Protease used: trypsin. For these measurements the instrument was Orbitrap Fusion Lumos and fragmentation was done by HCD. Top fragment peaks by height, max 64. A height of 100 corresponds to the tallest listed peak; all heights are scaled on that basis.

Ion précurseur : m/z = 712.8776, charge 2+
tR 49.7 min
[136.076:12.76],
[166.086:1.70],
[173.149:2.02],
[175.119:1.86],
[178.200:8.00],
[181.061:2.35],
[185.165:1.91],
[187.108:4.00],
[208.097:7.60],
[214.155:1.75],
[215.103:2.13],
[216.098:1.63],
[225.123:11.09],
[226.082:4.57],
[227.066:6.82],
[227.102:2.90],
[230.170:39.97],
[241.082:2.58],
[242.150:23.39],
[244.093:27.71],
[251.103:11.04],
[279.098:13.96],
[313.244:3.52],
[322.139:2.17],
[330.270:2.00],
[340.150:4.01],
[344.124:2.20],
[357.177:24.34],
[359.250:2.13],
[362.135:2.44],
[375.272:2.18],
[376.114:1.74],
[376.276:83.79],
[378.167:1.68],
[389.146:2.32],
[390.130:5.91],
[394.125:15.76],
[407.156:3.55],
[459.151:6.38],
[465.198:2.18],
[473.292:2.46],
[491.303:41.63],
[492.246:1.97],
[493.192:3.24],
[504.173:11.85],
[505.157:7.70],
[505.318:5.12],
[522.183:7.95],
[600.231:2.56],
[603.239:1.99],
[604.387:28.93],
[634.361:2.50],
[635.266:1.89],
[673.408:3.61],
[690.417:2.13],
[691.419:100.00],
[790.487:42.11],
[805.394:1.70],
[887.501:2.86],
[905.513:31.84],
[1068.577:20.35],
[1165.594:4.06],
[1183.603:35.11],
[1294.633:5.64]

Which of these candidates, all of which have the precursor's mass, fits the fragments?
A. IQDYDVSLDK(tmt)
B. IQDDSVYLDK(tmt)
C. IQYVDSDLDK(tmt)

Which one? A, IQDYDVSLDK(tmt).

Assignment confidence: 0.99
Peak labels:
  136.076 imm Y
  187.108 internal-VS
  214.155 a2
  215.103 internal-DV
  216.098 internal-QD-CO
  225.123 b2-NH3
  230.170 tag ion
  242.150 b2
  244.093 internal-QD
  251.103 internal-DY-CO
  279.098 internal-DY
  340.150 b3-NH3
  357.177 b3
  359.250 y1-NH3
  376.276 y1
  378.167 internal-YDV
  394.125 internal-DYD
  407.156 internal-QDY
  465.198 internal-YDVS
  473.292 y2-H2O
  491.303 y2
  493.192 internal-DYDV
  522.183 internal-QDYD
  604.387 y3
  635.266 b5
  673.408 y4-H2O
  691.419 y4
  790.487 y5
  887.501 y6-H2O
  905.513 y6
  1068.577 y7
  1165.594 y8-H2O
  1183.603 y8
  1294.633 y9-NH3